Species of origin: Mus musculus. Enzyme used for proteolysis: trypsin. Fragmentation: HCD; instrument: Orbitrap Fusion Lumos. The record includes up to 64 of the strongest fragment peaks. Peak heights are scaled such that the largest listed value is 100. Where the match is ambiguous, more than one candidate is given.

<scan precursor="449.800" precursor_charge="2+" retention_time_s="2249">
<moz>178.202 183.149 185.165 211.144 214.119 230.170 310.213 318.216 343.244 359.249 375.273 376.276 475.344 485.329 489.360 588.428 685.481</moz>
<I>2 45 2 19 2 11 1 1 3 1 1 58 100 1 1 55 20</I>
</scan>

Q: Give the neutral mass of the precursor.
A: A neutral mass of 897.585 Da follows from (m/z − 1.00728) × 2.

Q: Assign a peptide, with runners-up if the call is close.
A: GGVPLVK(+229.16) (prob. 95%)

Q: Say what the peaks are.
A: internal PL-CO = 183.149, internal PL = 211.144, b3 = 214.119, intact tag = 230.170, internal VPL = 310.213, y4 2+ = 343.244, y1-NH3 = 359.249, y1 = 376.276, y2 = 475.344, y3 = 588.428, y4 = 685.481

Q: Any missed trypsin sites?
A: No missed cleavages.

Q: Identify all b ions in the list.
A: b3.

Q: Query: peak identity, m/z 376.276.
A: The signal at m/z 376.276 corresponds to y1, namely the last residue (K), charge 1+.